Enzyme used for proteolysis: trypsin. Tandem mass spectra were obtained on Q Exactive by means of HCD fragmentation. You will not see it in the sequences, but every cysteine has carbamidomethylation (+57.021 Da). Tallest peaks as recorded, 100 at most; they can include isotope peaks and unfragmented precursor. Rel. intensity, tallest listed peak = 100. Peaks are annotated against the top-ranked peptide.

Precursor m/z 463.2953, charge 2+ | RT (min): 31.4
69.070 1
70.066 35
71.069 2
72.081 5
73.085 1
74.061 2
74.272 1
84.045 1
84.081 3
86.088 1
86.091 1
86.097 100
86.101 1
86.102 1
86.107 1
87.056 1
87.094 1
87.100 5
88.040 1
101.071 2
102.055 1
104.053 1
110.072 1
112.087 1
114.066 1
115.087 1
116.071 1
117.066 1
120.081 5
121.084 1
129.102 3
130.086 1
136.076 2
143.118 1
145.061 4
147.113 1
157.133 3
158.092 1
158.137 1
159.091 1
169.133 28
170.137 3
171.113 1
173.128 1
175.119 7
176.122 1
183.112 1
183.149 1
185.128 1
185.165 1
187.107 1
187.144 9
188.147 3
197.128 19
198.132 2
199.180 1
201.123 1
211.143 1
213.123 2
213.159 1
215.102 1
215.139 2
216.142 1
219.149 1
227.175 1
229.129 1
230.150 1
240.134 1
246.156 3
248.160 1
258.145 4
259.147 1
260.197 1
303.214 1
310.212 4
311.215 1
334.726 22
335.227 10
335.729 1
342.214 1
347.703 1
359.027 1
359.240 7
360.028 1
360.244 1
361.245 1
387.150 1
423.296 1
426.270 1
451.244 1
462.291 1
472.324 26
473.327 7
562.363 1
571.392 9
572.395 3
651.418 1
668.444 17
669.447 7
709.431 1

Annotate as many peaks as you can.
y1 = 175.12; y2 = 246.16; y3 = 359.24; y4 = 472.32; y5 = 571.39; y6 = 668.44; y6(2+) = 334.73; b2 = 145.06; b3 = 258.15; y1-NH3 = 158.09; y2-NH3 = 229.13; y3-NH3 = 342.21; y6-NH3 = 651.42; b3-H2O = 240.13; a2 = 117.07; a3 = 230.15; int(GL-CO) = 143.12; int(IA-CO) = 157.13; int(PV-CO) = 169.13; int(GL) = 171.11; int(LP-CO) = 183.15; int(IA) = 185.13; int(VI-CO) = 185.17; int(PV) = 197.13; int(II-CO) = 199.18; int(LP) = 211.14; int(VI) = 213.16; int(II) = 227.18; int(LPV) = 310.21; int(LPVI) = 423.30; imm P = 70.07; imm V = 72.08; imm L/I = 86.10; imm R-NH3 = 112.09; imm P 13C = 71.07; imm V 13C = 73.09; int(IA-CO) 13C = 158.14; int(PV-CO) 13C = 170.14; y1 13C = 176.12; int(PV) 13C = 198.13; b3 13C = 259.15; int(LPV) 13C = 311.22; y6(2+) 13C = 335.23; y6(2+) 13C2 = 335.73; y3 13C = 360.24; y3 13C2 = 361.25; y4 13C = 473.33; y5 13C = 572.40; y6 13C = 669.45

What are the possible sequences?
SGLPVIIAR
Conf.: 99%

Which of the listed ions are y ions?
y1, y2, y3, y4, y5 and y6.

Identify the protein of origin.
Outer membrane protein assembly factor BamC (bamC, B6EJT1), residues 231 to 239.

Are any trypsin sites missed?
There are none.